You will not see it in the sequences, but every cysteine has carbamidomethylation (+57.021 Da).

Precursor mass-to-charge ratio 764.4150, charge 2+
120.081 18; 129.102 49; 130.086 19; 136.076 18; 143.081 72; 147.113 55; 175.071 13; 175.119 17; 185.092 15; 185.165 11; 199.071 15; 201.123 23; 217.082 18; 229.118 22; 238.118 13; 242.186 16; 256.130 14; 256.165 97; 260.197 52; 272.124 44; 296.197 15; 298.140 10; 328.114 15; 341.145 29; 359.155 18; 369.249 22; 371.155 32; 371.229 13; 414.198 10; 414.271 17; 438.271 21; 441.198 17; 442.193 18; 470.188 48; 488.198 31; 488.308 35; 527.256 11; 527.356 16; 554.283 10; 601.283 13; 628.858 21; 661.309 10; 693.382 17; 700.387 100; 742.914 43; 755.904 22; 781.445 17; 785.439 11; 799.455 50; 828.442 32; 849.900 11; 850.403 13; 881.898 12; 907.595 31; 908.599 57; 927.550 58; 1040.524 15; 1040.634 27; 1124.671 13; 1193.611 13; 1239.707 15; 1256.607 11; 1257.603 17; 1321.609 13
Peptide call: [Carbamyl]-VESEIKVPDVELK
Confidence: high, 90%
Modifications: carbamylation on the N-terminus
Chemical formula: C67H114N16O24
Calculated mass: 1526.8192 Da
Matched intensity: 59%
Measured neutral mass: 1526.815 Da
Matched peaks:
120.081 18 "?"; 129.102 49 "y1-18"; 130.086 19 "y1-17"; 136.076 18 "?"; 143.081 72 "b1"; 147.113 55 "y1"; 175.071 13 "?"; 175.119 17 "?"; 185.092 15 "?"; 185.165 11 "?"; 199.071 15 "internal ES-18"; 201.123 23 "internal VE-28"; 217.082 18 "internal ES"; 229.118 22 "internal VE"; 238.118 13 "?"; 242.186 16 "y2-18"; 256.130 14 "?"; 256.165 97 "?"; 260.197 52 "y2"; 272.124 44 "b2"; 296.197 15 "?"; 298.140 10 "?"; 328.114 15 "?"; 341.145 29 "b3-18"; 359.155 18 "b3"; 369.249 22 "?"; 371.155 32 "?"; 371.229 13 "y3-18"; 414.198 10 "?"; 414.271 17 "?"; 438.271 21 "?"; 441.198 17 "internal PDVE"; 442.193 18 "?"; 470.188 48 "b4-18"; 488.198 31 "b4"; 488.308 35 "y4"; 527.256 11 "?"; 527.356 16 "?"; 554.283 10 "internal PDVEL"; 601.283 13 "b5"; 628.858 21 "y11^2"; 661.309 10 "?"; 693.382 17 "y12^2"; 700.387 100 "y6"; 742.914 43 "?"; 755.904 22 "prec-17^2"; 781.445 17 "y7-18"; 785.439 11 "?"; 799.455 50 "y7"; 828.442 32 "b7"; 849.900 11 "?"; 850.403 13 "?"; 881.898 12 "?"; 907.595 31 "?"; 908.599 57 "?"; 927.550 58 "y8"; 1040.524 15 "b9"; 1040.634 27 "y9"; 1124.671 13 "?"; 1193.611 13 "?"; 1239.707 15 "?"; 1256.607 11 "?"; 1257.603 17 "?"; 1321.609 13 "?"

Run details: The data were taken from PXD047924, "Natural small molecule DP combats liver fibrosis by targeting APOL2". Taxon: Homo sapiens. Recorded for this sample: strain: LX-2; material: hepatic stellate cells (live-cell labeling); comparison: 20 µM DP-PT probe versus 20 µM DP-PT probe plus 100 µM DP. Cleavage enzyme: trypsin. Fragmentation was carried out by HCD, with Q Exactive as the instrument.